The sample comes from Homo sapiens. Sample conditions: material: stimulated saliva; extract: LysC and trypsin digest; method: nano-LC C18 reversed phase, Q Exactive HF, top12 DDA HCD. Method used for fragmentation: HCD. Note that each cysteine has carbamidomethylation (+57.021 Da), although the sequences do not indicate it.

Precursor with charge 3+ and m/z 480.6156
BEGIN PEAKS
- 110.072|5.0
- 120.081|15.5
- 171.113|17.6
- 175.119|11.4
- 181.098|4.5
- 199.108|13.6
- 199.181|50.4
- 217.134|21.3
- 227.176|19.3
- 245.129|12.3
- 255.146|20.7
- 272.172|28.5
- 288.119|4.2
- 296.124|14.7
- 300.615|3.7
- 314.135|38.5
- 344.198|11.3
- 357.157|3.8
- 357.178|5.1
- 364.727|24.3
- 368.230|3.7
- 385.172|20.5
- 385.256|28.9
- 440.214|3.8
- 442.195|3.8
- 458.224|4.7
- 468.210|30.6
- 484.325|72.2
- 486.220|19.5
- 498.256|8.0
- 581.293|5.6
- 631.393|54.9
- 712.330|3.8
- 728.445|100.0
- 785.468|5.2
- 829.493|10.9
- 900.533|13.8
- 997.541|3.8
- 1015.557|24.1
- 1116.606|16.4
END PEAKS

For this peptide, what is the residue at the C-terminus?
It is arginine (R).

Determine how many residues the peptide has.
13 residues long.

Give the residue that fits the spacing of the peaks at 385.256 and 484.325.
For a gap of 99.069, the match is valine (V), with residue mass 99.068.

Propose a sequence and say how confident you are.
1. ILPTDATPFVLPR 0.99

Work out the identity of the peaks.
[(728.445, "y6"), (484.325, "y4"), (631.393, "y5"), (199.181, "a2"), (314.135, "internal PTD"), (385.256, "y3"), (272.172, "y2"), (364.727, "y6^2+"), (1015.557, "y9"), (217.134, "internal PF-CO"), (255.146, "y2-NH3"), (385.172, "internal PTDA"), (486.220, "internal PTDAT"), (227.176, "b2"), (171.113, "internal PT-CO"), (1116.606, "y10"), (120.081, "immonium F"), (296.124, "internal PTD-H2O"), (900.533, "y8"), (199.108, "internal PT"), (245.129, "internal PF"), (175.119, "y1"), (344.198, "internal PFV"), (829.493, "y7"), (181.098, "internal PT-H2O"), (288.119, "internal TDA"), (997.541, "y9-H2O"), (368.230, "y3-NH3")]

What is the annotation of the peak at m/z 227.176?
The signal at m/z 227.176 is annotated b2: the first 2 residues (IL), charge 1+.